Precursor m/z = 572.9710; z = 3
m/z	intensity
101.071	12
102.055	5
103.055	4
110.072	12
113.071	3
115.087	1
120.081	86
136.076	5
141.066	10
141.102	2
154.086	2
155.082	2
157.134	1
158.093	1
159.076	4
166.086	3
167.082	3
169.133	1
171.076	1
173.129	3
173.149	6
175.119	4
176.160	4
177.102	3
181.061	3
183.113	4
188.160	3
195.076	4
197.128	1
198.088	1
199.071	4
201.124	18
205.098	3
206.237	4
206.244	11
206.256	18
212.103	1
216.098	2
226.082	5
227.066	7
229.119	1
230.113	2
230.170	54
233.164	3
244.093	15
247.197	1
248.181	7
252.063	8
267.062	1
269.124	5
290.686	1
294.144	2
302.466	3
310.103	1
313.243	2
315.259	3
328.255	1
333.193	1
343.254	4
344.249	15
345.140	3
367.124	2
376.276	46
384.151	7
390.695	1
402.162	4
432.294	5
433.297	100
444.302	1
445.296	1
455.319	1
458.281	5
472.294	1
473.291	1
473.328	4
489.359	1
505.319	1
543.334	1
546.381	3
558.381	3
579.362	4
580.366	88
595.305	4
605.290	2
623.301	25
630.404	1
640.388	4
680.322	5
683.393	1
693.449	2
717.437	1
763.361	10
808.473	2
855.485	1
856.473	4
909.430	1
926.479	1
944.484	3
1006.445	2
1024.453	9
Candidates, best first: unknown
Neutral mass: 1715.891 Da

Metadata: The origin of the sample is Homo sapiens. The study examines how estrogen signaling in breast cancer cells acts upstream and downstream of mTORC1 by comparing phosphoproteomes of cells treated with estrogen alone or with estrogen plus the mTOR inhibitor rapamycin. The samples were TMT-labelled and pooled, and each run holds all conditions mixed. Conditions of this sample: strain: MCF-7; material: cells; mixed conditions: estrogen; estrogen plus rapamycin. The experiment used Q Exactive as its mass spectrometer.